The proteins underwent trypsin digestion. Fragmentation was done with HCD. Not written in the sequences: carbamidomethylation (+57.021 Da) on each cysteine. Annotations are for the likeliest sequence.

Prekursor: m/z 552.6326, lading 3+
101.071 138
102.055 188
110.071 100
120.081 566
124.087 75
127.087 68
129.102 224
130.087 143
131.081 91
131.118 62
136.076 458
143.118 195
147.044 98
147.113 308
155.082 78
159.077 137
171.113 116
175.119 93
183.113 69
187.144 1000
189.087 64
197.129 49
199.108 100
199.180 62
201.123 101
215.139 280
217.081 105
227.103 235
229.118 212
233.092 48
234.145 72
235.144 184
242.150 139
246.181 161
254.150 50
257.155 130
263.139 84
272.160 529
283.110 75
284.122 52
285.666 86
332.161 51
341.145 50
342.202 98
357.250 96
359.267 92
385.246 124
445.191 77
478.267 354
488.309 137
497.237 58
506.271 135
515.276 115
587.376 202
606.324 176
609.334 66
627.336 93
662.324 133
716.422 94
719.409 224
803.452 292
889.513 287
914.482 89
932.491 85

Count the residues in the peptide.
The peptide has 16 residues.

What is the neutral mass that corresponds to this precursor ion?
From (m/z − 1.00728) × 3 we get 1654.876 Da.

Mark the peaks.
y1 147.113; y2 246.181; y3 359.267; y4 488.309; y5 587.376; y6 716.422; y7 803.452; y8 932.491; y9(2+) 515.276; b2 159.077; b3 272.160; b4 385.246; y1-18 129.102; y1-17 130.087; y8-18 914.482; y9-18(2+) 506.271; b3-18 254.150; b7-18 609.334; a2 131.081; a4 357.250; int(GPE) 284.122; int(GGPE) 341.145; int(VEL) 342.202; int(ESEV) 445.191; immonium Q 101.071; immonium E 102.055

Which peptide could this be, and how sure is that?
1) TGILQGGPESEVELVK [99%]

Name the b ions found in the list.
b2, b3 and b4.

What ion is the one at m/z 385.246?
The ion at m/z 385.246 is b4, corresponding to the first 4 residues (TGIL), charge 1+.